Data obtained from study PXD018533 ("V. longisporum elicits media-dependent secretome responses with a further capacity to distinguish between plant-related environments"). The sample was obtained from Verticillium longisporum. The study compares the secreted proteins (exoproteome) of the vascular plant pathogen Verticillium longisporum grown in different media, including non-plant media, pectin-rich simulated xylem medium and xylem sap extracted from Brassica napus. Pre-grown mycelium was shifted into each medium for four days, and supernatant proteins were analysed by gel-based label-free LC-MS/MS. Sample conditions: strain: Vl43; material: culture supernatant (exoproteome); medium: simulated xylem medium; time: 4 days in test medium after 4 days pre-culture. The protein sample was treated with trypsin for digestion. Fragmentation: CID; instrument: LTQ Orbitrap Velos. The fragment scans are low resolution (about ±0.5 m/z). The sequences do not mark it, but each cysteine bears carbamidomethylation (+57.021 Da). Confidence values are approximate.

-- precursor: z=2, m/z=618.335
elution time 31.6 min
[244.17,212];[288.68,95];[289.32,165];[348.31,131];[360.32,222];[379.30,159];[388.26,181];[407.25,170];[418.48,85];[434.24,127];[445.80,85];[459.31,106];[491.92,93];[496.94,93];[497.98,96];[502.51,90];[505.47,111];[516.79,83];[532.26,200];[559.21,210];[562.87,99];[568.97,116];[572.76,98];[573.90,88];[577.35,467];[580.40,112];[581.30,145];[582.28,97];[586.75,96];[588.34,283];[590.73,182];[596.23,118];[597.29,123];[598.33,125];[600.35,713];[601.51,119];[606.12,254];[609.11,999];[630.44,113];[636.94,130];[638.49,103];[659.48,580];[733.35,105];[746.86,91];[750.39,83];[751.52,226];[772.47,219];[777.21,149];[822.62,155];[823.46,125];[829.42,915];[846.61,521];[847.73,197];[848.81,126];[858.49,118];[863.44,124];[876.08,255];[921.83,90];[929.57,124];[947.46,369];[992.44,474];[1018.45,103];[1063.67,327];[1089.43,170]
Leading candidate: TAAYGIAEVAAAK (prob. 99%)
Elemental formula: C55H90N14O18
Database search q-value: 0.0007
Observed mass: 1234.655 Da
Order not shown by the fragments: T1-A2
Peak annotations:
[244.17,212] [b3];[288.68,95] [none];[289.32,165] [y3];[348.31,131] [none];[360.32,222] [y4];[379.30,159] [a4];[388.26,181] [none];[407.25,170] [b4];[418.48,85] [none];[434.24,127] [none];[445.80,85] [none];[459.31,106] [y5];[491.92,93] [none];[496.94,93] [y10 2+];[497.98,96] [none];[502.51,90] [none];[505.47,111] [none];[516.79,83] [none];[532.26,200] [none];[559.21,210] [none];[562.87,99] [none];[568.97,116] [none];[572.76,98] [none];[573.90,88] [none];[577.35,467] [b6];[580.40,112] [none];[581.30,145] [none];[582.28,97] [none];[586.75,96] [none];[588.34,283] [y6];[590.73,182] [none];[596.23,118] [none];[597.29,123] [none];[598.33,125] [none];[600.35,713] [none];[601.51,119] [none];[606.12,254] [none];[609.11,999] [prec-H2O 2+];[630.44,113] [b7-H2O];[636.94,130] [none];[638.49,103] [none];[659.48,580] [y7];[733.35,105] [none];[746.86,91] [none];[750.39,83] [none];[751.52,226] [none];[772.47,219] [y8];[777.21,149] [b8];[822.62,155] [none];[823.46,125] [none];[829.42,915] [y9];[846.61,521] [none];[847.73,197] [none];[848.81,126] [none];[858.49,118] [b9-H2O];[863.44,124] [none];[876.08,255] [none];[921.83,90] [none];[929.57,124] [b10-H2O];[947.46,369] [b10];[992.44,474] [y10];[1018.45,103] [b11];[1063.67,327] [y11];[1089.43,170] [b12]